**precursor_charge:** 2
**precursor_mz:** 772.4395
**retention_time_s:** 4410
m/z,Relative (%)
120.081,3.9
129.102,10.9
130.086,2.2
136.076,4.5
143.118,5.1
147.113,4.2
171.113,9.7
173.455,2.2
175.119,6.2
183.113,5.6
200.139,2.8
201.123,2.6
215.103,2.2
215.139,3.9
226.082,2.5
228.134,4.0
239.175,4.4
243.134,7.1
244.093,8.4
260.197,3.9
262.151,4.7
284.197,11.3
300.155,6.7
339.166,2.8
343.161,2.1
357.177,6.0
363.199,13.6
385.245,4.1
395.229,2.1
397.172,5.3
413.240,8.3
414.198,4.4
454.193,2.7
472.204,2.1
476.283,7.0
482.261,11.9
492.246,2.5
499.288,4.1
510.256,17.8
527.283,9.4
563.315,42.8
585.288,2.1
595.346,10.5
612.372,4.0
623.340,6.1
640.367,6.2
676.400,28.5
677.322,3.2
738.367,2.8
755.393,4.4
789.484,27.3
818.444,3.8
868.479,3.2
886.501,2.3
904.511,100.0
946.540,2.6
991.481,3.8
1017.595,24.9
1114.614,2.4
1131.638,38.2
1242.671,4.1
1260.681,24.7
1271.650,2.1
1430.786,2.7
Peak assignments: y1 = 175.12, y2 = 262.15, y3 = 363.20, y4 = 476.28, y5 = 563.32, y6 = 676.40, y7 = 789.48, y8 = 904.51, y9 = 1017.60, y10 = 1131.64, y11 = 1260.68, y13 = 1430.79, b2 = 171.11, b3 = 284.20, b4 = 413.24, b5 = 527.28, b6 = 640.37, b7 = 755.39, b8 = 868.48, y8-H2O = 886.50, y10-NH3 = 1114.61, y11-H2O = 1242.67, b4-H2O = 395.23, b5-NH3 = 510.26, b6-NH3 = 623.34, b7-NH3 = 738.37, a2 = 143.12, a4 = 385.25, a5 = 499.29, a6 = 612.37, int(IS-H2O) = 183.11, int(NI-CO) = 200.14, int(IS) = 201.12, int(IT) = 215.14, int(EN-H2O) = 226.08, int(NI) = 228.13, int(IE) = 243.13, int(EN) = 244.09, int(GIE) = 300.16, int(IEN-H2O) = 339.17, int(NID) = 343.16, int(IEN) = 357.18, int(GIEN) = 414.20, int(ENID) = 472.20
Interpretation: LGIENIDLISITSR (confidence 99%)
Calculated monoisotopic mass: 1542.8617 Da
Explained intensity: 85%
Bonds covered: 13 of 13
From protein: 3,4-dihydroxy-2-butanone 4-phosphate synthase (ribB2, A0AA86AL10)
Protein positions: 308-321
Measured neutral mass: 1542.864 Da
Stretches of unproven order: none

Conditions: The study covers Sulfurospirillum multivorans and Sulfurospirillum cavolei NBRC 109482. The sample: material: cells; extract: crude extract, short SDS gel cleanup. Enzyme used for proteolysis: trypsin. Run on Orbitrap Fusion, fragmented with HCD.